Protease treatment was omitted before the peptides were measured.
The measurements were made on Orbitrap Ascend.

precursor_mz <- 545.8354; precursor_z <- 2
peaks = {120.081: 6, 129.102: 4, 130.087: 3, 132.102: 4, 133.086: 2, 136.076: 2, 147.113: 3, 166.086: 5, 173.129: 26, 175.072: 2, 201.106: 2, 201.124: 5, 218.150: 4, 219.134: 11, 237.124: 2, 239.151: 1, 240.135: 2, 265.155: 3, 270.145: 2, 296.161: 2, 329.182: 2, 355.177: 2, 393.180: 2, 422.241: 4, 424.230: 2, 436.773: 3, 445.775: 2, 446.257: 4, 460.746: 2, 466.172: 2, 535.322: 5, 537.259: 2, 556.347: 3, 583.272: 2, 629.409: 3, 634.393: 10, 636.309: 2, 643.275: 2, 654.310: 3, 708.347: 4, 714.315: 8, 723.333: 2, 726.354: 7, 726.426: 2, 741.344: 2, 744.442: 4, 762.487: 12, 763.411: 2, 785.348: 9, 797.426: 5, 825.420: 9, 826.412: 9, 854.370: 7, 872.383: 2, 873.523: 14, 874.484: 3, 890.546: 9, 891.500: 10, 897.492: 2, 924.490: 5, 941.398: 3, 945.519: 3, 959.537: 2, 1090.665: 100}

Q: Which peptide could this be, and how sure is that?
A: SIQKVIGFAK
Assignment confidence: high

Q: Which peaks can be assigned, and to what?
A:
147.113 → y1
218.150 → y2
422.241 → y4
535.322 → y5
634.393 → y6
762.487 → y7
890.546 → y8
445.775 → y8 2+
201.124 → b2
329.182 → b3
556.347 → b5
873.523 → b8
129.102 → y1-H2O
130.087 → y1-NH3
173.129 → a2
1090.665 → p
120.081 → Imm-F
Further peaks fit a co-eluting peptide: MPPTSEAASSL, charge 2, m/z 545.76; its peaks: y1 132.102, y2 219.134, b6 643.275, b7 714.315, b8 785.348, b9 872.383